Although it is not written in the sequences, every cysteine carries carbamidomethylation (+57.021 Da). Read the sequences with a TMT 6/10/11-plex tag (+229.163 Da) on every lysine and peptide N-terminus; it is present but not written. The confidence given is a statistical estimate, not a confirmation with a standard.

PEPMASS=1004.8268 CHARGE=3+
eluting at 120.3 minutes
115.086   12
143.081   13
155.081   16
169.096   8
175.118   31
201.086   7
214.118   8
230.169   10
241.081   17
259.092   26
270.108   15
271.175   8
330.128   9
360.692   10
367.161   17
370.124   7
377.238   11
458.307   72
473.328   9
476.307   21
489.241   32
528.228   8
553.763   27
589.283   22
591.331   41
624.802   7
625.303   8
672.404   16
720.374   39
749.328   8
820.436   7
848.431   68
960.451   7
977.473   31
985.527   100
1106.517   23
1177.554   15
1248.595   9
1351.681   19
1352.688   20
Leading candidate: FVDEQEEAAAAAAEPGPDPSEVDGLLR, probability 99%
Chemical formula: C127[13C]4H203N32[15N]O48
Calculated monoisotopic mass: 3011.4563 Da
Precursor mass error: +0.8 ppm
Bond coverage: 14 of 26
Neutral mass: 3011.459 Da
Order not shown by the fragments: A10-E14, P15-D18, P19-E21, V22-D23, G24-L26
Peak assignments: {"175.118": "y1 +R", "458.307": "y4 +GLL", "672.404": "y6 +VD", "985.527": "y9 +PSE", "1351.681": "y13", "377.238": "b1 +F", "476.307": "b2 +V", "591.331": "b3 +D", "720.374": "b4 +E", "848.431": "b5 +Q", "977.473": "b6 +E", "1106.517": "b7 +E", "1177.554": "b8 +A", "1248.595": "b9 +A", "271.175": "y2-NH3", "960.451": "b6-NH3", "820.436": "a5", "115.086": "int AA-CO", "143.081": "int AA", "155.081": "int PG", "201.086": "int EA", "214.118": "int AAA", "241.081": "int EE-H2O", "259.092": "int EE", "270.108": "int GPD", "330.128": "int EEA", "367.161": "int PGPD", "528.228": "int PSEVD", "230.169": "whole tag", "1352.688": "y13 13C"}

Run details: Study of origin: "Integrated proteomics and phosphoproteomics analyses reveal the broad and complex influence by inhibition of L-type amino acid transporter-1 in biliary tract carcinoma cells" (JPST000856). The sample originates from Homo sapiens. Recorded for this sample: strain: KKU-213; material: biliary tract cancer cells; extract: whole proteome. Protease for the digest: trypsin. The mass spectrometer was Q Exactive.